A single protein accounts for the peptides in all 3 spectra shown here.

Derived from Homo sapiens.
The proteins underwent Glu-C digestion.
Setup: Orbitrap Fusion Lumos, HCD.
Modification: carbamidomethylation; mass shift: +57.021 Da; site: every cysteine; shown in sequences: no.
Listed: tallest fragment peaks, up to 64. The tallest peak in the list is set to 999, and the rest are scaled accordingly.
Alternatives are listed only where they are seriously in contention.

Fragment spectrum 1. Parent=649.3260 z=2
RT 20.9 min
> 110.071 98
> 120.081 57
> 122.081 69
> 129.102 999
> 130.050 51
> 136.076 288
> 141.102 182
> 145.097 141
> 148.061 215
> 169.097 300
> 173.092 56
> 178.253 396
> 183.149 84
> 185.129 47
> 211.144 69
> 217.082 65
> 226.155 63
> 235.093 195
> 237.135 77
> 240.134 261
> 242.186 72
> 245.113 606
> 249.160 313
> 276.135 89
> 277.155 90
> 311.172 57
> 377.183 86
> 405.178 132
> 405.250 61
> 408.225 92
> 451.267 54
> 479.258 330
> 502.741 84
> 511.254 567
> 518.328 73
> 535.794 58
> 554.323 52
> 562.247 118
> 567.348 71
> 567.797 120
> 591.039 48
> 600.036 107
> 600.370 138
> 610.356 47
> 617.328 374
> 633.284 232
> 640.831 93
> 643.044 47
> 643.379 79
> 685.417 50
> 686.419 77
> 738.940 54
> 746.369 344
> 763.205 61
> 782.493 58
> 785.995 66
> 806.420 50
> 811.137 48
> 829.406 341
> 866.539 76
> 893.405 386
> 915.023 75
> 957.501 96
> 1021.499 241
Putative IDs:
* YLKM(+15.99)LAEREE 0.99
Annotated peaks:
mz,ion
148.061,y1
562.247,y4
633.284,y5
746.369,y6
893.405,y7
1021.499,y8
511.254,y8^2+
567.797,y9^2+
277.155,b2
405.250,b3
130.050,y1-H2O
829.406,y7-CH4SO
957.501,y8-CH4SO
502.741,y8-NH3^2+
535.794,y9-CH4SO^2+
249.160,a2
617.328,precursor-CH4SO^2+
136.076,imm(Y)

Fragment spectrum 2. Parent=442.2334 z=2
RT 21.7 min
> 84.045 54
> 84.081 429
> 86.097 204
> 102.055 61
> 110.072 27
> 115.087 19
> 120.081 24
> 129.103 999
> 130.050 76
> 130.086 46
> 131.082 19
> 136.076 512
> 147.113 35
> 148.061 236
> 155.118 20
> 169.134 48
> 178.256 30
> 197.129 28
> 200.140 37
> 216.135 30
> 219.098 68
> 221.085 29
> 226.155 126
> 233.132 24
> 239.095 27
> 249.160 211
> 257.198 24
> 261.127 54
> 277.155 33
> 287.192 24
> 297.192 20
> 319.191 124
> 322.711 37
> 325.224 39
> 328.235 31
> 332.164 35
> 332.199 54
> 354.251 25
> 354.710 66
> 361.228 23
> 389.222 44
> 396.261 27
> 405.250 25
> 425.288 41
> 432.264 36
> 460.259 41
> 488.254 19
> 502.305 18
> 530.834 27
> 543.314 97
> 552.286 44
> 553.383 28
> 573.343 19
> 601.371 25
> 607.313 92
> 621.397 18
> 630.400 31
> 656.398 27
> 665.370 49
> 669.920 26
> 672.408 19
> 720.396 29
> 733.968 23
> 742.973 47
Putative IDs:
* YLKM(+15.99)LAE 0.99
Annotated peaks:
mz,ion
148.061,y1
219.098,y2
607.313,y5
720.396,y6
277.155,b2
405.250,b3
552.286,b4
665.370,b5
130.050,y1-H2O
543.314,y5-CH4SO
656.398,y6-CH4SO
601.371,b5-CH4SO
672.408,b6-CH4SO
249.160,a2
332.164,internal M(+15.99)LA
389.222,internal LKM(+15.99)
460.259,internal KM(+15.99)LA
502.305,internal LKM(+15.99)L
84.045,imm(E-H2O)
84.081,imm(K-NH3)
86.097,imm(L/I)
102.055,imm(E)
136.076,imm(Y)

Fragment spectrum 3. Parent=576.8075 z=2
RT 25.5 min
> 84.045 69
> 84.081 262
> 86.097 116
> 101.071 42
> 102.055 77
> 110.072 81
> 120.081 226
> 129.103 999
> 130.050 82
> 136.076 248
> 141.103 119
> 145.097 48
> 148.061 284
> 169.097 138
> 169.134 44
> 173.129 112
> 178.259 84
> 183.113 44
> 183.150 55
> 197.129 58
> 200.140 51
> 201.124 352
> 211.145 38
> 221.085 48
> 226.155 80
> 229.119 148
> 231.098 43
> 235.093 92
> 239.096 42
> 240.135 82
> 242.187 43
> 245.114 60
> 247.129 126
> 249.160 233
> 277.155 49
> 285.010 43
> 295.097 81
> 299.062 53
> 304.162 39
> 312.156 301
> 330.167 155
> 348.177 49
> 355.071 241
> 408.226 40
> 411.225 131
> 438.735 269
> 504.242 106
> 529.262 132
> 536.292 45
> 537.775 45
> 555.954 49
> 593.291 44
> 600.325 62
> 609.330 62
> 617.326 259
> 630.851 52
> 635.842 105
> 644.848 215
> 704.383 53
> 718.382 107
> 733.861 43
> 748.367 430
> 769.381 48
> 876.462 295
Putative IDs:
* YLKMLAERE 0.99
Annotated peaks:
mz,ion
148.061,y1
304.162,y2
504.242,y4
617.326,y5
748.367,y6
876.462,y7
438.735,y7^2+
277.155,b2
536.292,b4
130.050,y1-H2O
249.160,a2
84.045,imm(E-H2O)
84.081,imm(K-NH3)
86.097,imm(L/I)
102.055,imm(E)
136.076,imm(Y)

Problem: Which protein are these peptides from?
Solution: Nucleolar protein 12 (NOL12, Q9UGY1).

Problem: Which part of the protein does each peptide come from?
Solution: YLKMLAE (68-74), YLKMLAERE (68-76), YLKMLAEREE (68-77).

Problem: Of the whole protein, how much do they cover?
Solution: 10 of 213 residues covered (5%).